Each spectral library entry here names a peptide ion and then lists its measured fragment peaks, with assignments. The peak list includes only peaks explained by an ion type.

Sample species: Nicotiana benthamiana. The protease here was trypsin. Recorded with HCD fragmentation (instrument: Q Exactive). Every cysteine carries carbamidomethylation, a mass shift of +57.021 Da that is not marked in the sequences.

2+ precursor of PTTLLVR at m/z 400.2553
m_z:158.092; abundance:32; annotation:y(1)-17 / m_z:171.113; abundance:432; annotation:a(2) / m_z:175.119; abundance:212; annotation:y(1) / m_z:181.097; abundance:100; annotation:b(2)-18 / m_z:187.144; abundance:29; annotation:internal TL-28 /
m_z:199.108; abundance:131; annotation:b(2) / m_z:215.139; abundance:50; annotation:internal TL / m_z:257.160; abundance:54; annotation:y(2)-17 / m_z:274.187; abundance:52; annotation:y(2) / m_z:282.144; abundance:93; annotation:b(3)-18 /
m_z:298.175; abundance:29; annotation:internal TTL-18 / m_z:300.155; abundance:29; annotation:b(3) / m_z:316.187; abundance:36; annotation:internal TTL / m_z:328.223; abundance:37; annotation:internal TLL / m_z:370.243; abundance:49; annotation:y(3)-17 /
m_z:387.271; abundance:174; annotation:y(3) / m_z:429.270; abundance:26; annotation:internal TTLL / m_z:500.354; abundance:241; annotation:y(4) / m_z:583.390; abundance:29; annotation:y(5)-18 / m_z:601.403; abundance:846; annotation:y(5) /
m_z:684.440; abundance:51; annotation:y(6)-18 / m_z:702.453; abundance:1000; annotation:y(6)
Est. probability: 99%